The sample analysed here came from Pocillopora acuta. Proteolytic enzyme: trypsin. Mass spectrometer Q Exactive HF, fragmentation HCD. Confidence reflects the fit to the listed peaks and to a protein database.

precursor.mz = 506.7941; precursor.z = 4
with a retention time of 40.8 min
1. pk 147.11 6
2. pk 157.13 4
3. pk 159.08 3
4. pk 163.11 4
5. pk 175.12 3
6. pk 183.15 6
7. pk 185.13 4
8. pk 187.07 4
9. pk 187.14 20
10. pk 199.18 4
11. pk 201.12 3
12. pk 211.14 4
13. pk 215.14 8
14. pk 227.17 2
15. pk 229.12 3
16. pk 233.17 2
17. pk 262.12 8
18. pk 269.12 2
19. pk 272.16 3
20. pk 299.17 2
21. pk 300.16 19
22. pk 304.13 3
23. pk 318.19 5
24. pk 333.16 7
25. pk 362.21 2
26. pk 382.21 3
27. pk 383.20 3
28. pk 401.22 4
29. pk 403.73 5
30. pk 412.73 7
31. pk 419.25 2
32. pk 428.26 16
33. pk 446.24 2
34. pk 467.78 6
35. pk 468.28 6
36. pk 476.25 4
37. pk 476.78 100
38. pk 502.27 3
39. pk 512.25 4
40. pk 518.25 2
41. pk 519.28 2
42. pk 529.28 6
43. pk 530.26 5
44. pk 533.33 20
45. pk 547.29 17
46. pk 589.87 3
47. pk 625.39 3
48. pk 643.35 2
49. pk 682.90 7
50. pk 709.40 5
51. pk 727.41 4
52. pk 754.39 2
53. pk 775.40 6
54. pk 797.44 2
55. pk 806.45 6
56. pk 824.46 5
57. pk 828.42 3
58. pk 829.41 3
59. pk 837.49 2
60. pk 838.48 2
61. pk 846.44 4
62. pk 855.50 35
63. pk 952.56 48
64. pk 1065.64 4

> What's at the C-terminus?
It is lysine (K).

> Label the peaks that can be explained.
{"147.11": "y1 +K", "855.50": "y7", "428.26": "y7²⁺", "952.56": "y8 +P", "476.78": "y8²⁺", "318.19": "y8³⁺", "1065.64": "y9 +L", "533.33": "y9²⁺", "589.87": "y10²⁺ +I", "625.39": "y11²⁺ +A", "682.90": "y12²⁺ +D", "215.14": "b2 +TL", "362.21": "b3 +F", "476.25": "b4 +N", "547.29": "b5 +A", "775.40": "b7 +LD", "846.44": "b8 +A", "837.49": "y7-H2O", "838.48": "y7-NH3", "419.25": "y7-H2O²⁺", "467.78": "y8-H2O²⁺", "529.28": "b5-H2O", "530.26": "b5-NH3", "643.35": "b6-NH3", "828.42": "b8-H2O", "829.41": "b8-NH3", "187.14": "a2", "157.13": "int. AL-CO", "159.08": "int. DA-CO", "183.15": "int. LP-CO", "185.13": "int. AL", "187.07": "int. DA", "199.18": "int. IL-CO", "201.12": "int. LD-CO", "211.14": "int. LP", "227.17": "int. IL", "229.12": "int. LD", "262.12": "int. FN", "299.17": "int. NAL", "300.16": "int. ALD", "333.16": "int. FNA", "446.24": "int. LFNA", "709.40": "int. PERPTK", "468.28": "y8-H2O²⁺ isotope"}

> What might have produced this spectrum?
1. TLFNALDAILPPERPTKK	0.99